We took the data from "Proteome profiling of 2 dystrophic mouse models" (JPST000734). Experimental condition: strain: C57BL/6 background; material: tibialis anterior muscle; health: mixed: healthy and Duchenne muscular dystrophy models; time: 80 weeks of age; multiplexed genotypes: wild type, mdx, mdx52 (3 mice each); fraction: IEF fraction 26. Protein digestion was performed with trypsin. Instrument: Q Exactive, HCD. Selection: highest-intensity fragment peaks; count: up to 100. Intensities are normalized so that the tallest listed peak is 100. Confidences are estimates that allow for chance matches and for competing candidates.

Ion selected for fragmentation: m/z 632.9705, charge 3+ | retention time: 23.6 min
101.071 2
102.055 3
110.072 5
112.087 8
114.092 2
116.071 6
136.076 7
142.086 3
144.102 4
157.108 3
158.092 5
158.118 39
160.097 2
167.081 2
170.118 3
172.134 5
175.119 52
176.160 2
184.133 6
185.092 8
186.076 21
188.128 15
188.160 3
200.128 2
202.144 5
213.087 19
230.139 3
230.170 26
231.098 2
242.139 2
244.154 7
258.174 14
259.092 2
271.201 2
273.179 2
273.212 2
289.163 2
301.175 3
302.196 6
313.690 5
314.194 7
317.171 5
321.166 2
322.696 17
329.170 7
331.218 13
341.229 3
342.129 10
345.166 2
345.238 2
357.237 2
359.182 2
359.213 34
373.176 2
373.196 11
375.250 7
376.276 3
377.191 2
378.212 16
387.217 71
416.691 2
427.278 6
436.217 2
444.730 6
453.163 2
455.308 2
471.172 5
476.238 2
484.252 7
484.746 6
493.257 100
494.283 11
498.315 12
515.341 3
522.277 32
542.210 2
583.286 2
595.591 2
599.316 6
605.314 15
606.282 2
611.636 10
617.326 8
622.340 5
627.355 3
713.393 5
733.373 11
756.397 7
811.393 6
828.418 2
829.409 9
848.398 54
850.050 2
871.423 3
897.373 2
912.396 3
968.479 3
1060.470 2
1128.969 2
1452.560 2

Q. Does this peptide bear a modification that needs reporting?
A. Yes, it has a TMT 6/10/11-plex tag on the N-terminus and oxidation on M3.

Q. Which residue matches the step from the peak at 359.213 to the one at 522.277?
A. They sit 163.064 apart, and that matches tyrosine (Y) (residue mass 163.063).

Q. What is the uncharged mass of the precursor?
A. A neutral mass of 1895.890 Da follows from (m/z − 1.00728) × 3.

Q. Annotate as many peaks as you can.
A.
175.12 y1 +R
331.22 y2 +R
515.34 y4 +AL
258.17 y4^2
322.70 y5^2 +E
387.22 y6^2 +E
444.73 y7^2 +D
493.26 y8^2 +P
359.21 b1 +(tmt)-E
522.28 b2 +Y
912.40 b5 +M(ox)QD
157.11 y1-18
158.09 y1-17
314.19 y2-17
427.28 y3-17
498.32 y4-17
627.36 y5-17
313.69 y5-18^2
756.40 y6-17
378.21 y6-18^2
871.42 y7-17
436.22 y7-17^2
968.48 y8-17
484.25 y8-18^2
484.75 y8-17^2
606.28 y10-17^2
605.31 b3-64
733.37 b4-64
848.40 b5-64
494.28 a2
611.64 p-64^3
185.09 DP-28 internal
213.09 DP internal
231.10 EE-28 internal
259.09 EE internal
341.23 ALR internal
342.13 PDE internal
471.17 PDEE internal
542.21 PDEEA internal
101.07 Q immonium
102.06 E immonium
112.09 R-17 immonium
136.08 Y immonium
230.17 cleaved tag

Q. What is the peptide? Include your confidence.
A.
1. (tmt)-EYM(ox)QDPDEEALRR (prob. 99%)

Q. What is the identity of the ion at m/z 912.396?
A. That peak, m/z 912.396, is b5: the first 5 residues (EYMQD), charge 1+.